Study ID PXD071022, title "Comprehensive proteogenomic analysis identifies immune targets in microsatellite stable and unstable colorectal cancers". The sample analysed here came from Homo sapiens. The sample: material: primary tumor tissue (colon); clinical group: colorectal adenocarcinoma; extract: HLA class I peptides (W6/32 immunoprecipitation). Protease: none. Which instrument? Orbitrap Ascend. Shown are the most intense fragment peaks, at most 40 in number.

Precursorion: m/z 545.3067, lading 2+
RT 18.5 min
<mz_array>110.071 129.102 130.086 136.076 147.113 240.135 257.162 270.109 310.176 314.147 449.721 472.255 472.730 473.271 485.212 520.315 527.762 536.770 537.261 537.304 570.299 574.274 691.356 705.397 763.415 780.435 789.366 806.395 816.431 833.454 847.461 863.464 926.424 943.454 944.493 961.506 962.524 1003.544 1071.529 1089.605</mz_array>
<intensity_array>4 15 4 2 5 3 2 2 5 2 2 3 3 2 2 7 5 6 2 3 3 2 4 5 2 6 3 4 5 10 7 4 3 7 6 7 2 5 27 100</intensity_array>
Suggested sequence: KQQGQPLYK
Estimated confidence: 99%
PTMs: none
Molecular formula: C49H80N14O14
Calculated monoisotopic mass: 1088.5978 Da
Error: +0.9 ppm
Bonds covered: 6 of 8
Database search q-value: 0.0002
Source protein: Actin-related protein 8 (ACTR8, Q9H981)
Protein positions: 80-88
Taxon: Homo sapiens
Fragment annotation:
- 1089.61: parent
- 129.10: y1-H2O
- 833.45: y7
- 520.32: y4
- 961.51: y8
- 944.49: y8-NH3
- 780.44: b7
- 705.40: y6
- 147.11: y1
- 816.43: y7-NH3
- 310.18: y2
- 130.09: y1-NH3
- 570.30: b5
- 472.26: b8^2
- 240.14: b2-NH3
- 136.08: imm Y
- 314.15: internal QQG
- 763.42: b7-NH3
- 257.16: b2